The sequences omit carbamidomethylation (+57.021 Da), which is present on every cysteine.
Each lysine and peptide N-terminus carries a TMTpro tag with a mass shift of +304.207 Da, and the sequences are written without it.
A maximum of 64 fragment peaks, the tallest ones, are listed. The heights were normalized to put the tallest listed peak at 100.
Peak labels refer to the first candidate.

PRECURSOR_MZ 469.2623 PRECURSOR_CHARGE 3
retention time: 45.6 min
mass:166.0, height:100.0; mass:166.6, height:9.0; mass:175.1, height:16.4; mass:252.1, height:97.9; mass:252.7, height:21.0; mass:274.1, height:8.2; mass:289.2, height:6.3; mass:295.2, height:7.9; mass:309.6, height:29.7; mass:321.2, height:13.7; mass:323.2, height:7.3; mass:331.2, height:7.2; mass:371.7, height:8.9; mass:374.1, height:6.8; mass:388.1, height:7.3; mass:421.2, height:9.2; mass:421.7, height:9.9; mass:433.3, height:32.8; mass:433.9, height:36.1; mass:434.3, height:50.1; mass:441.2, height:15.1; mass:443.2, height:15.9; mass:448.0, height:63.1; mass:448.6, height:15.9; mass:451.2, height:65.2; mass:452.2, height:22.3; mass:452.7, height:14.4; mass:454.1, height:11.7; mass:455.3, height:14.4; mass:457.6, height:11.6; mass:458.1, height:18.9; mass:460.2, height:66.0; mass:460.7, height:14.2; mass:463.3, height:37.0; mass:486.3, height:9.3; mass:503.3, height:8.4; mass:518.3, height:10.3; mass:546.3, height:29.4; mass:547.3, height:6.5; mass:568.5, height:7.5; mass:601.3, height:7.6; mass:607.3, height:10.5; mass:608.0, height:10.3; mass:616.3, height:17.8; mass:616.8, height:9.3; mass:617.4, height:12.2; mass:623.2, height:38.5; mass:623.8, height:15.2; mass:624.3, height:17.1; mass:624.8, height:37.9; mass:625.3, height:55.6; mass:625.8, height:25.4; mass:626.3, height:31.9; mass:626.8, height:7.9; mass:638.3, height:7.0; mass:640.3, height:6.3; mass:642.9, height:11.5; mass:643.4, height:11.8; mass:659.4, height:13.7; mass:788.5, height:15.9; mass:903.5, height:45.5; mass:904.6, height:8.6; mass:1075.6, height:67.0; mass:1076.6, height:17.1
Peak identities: 175.1 y1; 252.1 y4++; 309.6 y5++; 331.2 y2; 374.1 y6++; 421.7 y7-H2O++; 433.3 b1; 452.7 b5++; 463.3 parent-H2O+++; 503.3 y4; 518.3 a2; 546.3 b2; 547.3 b2 13C; 601.3 y5-NH3; 607.3 b8-H2O++; 616.3 b8++; 659.4 b3; 788.5 b4; 903.5 b5; 904.6 b5 13C; 1075.6 b7; 1076.6 b7 13C
Candidates:
1. QLLEDGDRR (confidence 0.99)
Formula: C52[13C]7H101N17[15N]2O20
Calculated mass: 1404.7646 Da
Explained intensity: 35%
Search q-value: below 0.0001
Protein: Putative membrane protein (KY5_6123c, A0A291QHF5)
Taxon: Streptomyces formicae
Precursor neutral mass: 1404.765 Da

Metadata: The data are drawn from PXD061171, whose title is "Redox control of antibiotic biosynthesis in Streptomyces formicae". Species sampled: Streptomyces formicae. The protease used was trypsin. The instrument in this experiment was Orbitrap Eclipse; ions were fragmented by CID. Fragment masses are of low resolution, good to about 0.5 m/z.